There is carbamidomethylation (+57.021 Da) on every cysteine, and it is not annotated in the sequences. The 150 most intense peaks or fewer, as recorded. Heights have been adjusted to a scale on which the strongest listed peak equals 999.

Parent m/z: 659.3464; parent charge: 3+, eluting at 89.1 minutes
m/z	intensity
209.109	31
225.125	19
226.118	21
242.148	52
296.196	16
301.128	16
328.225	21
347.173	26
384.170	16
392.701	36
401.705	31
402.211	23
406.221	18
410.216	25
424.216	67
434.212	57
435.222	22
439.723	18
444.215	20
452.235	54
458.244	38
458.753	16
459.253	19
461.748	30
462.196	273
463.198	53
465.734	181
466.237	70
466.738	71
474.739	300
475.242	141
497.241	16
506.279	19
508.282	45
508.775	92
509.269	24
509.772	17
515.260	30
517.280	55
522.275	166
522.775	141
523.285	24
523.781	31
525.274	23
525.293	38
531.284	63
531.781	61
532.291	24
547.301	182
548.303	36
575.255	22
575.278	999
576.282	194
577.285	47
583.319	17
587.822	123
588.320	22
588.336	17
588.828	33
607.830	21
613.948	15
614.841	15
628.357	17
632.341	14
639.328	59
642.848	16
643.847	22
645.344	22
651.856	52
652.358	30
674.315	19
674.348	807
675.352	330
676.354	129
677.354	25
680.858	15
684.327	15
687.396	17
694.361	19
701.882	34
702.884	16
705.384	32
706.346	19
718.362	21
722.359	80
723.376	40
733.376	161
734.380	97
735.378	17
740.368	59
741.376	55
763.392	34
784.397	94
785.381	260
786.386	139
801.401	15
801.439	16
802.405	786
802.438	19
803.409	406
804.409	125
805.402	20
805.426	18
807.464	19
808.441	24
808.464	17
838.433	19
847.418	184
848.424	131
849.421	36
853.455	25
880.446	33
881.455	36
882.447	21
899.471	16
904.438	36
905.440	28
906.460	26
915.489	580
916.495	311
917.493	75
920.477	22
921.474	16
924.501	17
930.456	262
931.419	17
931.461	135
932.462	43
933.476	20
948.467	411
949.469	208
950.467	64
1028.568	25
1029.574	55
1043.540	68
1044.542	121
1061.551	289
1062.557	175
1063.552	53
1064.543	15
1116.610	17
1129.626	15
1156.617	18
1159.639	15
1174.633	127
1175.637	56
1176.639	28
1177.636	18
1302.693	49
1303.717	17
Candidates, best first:
- AHPQIWNTLLQVLDDGR [very strong, 99%]
Modified residues: none
Molecular formula: C88H138N26O26
Matched intensity: 86%
Bond coverage: 11 of 16
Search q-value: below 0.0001
Fragment matches: 226.118: int PQ; 242.148: int QI; 301.128: int WN; 328.225: int TLL; 347.173: y3; 392.701: y7-H2O++; 401.705: y7++; 406.221: a4; 424.216: b7++; 434.212: b4; 458.244: y8++; 462.196: y4; 463.198: y4 isotope; 465.734: b8-H2O++; 466.237: b8-H2O++ isotope; 466.738: b8-H2O++ 2nd isotope; 474.739: b8++; 475.242: b8++ isotope; 506.279: y9-NH3++; 515.260: int IWNT; 522.275: b9-H2O++; 522.775: b9-H2O++ isotope; 531.284: b9++; 531.781: b9++ isotope; 547.301: b5; 548.303: b5 isotope; 575.278: y5; 576.282: y5 isotope; 577.285: y5 2nd isotope; 587.822: b10++; 588.320: b10++ isotope; 639.328: int PQIWN; 642.848: b11-H2O++; 651.856: b11++; 652.358: b11++ isotope; 674.348: y6; 675.352: y6 isotope; 676.354: y6 2nd isotope; 677.354: y6 3rd isotope; 705.384: a6; 733.376: b6; 734.380: b6 isotope; 735.378: b6 2nd isotope; 740.368: int PQIWNT; 741.376: int PQIWNT isotope; 763.392: y13-NH3++; 784.397: y7-H2O; 785.381: y7-NH3; 786.386: y7-NH3 isotope; 802.405: y7; 803.409: y7 isotope; 804.409: y7 2nd isotope; 847.418: b7; 848.424: b7 isotope; 849.421: b7 2nd isotope; 915.489: y8; 916.495: y8 isotope; 917.493: y8 2nd isotope; 920.477: a8; 921.474: a8 isotope; 930.456: b8-H2O; 931.461: b8-H2O isotope; 932.462: b8-H2O 2nd isotope; 948.467: b8; 949.469: b8 isotope; 950.467: b8 2nd isotope; 1028.568: y9; 1043.540: b9-H2O; 1044.542: b9-NH3; 1061.551: b9; 1062.557: b9 isotope; 1063.552: b9 2nd isotope; 1129.626: y10; 1156.617: b10-H2O; 1174.633: b10; 1175.637: b10 isotope; 1176.639: b10 2nd isotope; 1177.636: b10 3rd isotope; 1302.693: b11

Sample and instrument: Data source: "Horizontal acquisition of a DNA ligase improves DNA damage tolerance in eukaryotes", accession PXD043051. Sample species: Adineta vaga. Recorded for this sample: material: whole animal soluble protein extract. Protein cleavage by trypsin. Spectra from timsTOF Pro.